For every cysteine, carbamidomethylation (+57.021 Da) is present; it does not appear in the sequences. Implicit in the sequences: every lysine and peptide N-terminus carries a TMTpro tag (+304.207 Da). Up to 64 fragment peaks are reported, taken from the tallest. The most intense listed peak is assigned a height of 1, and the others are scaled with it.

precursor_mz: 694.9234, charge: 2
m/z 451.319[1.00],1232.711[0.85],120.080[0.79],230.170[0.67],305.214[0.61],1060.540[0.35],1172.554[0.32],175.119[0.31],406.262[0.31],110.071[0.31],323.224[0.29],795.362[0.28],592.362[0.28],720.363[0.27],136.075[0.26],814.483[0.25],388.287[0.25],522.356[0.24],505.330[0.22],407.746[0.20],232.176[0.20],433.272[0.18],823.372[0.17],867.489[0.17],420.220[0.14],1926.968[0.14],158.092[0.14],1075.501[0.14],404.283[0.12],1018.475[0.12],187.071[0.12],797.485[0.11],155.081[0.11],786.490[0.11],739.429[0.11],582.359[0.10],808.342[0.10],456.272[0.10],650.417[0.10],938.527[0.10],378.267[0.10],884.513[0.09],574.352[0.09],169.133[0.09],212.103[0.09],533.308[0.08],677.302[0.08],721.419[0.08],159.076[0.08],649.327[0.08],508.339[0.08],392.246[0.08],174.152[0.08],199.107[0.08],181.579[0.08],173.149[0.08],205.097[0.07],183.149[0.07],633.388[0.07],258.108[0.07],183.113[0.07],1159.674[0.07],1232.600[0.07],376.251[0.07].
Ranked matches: {"TVSFQAK": "confident, 99%"}
Mods: only the fixed ones
Molecular formula: C51[13C]14H107N11[15N]4O17
Monoisotopic mass: 1387.8320 Da
Precursor mass error: +0.1 ppm
Matched intensity: 36%
Backbone bonds with an ion: 6 of 6
Protein: Large ribosomal subunit protein mL63 (Mrpl57, Q9CQF8)
Taxon: Mus musculus
Stretches of unproven order: none
Matched peaks: {"y1": 451.319, "immonium F": 120.080, "tag ion": 305.214, "b1": 406.262, "b3": 592.362, "y2": 522.356, "b2": 505.330, "b5": 867.489, "y4": 797.485, "b4": 739.429, "y3": 650.417, "b6": 938.527, "a1": 378.267, "y5": 884.513, "b3-H2O": 574.352, "b4-H2O": 721.419, "y3-NH3": 633.388}

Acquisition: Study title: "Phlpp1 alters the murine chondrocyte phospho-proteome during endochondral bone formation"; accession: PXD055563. In terms of species, the sample is from Mus musculus. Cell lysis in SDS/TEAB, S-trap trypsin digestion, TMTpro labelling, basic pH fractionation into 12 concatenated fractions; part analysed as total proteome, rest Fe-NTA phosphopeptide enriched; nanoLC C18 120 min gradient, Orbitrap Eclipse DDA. Experimental condition: material: chondrocytes; extract: total protein (unenriched); fraction: 02. The peptides come from proteins digested with trypsin.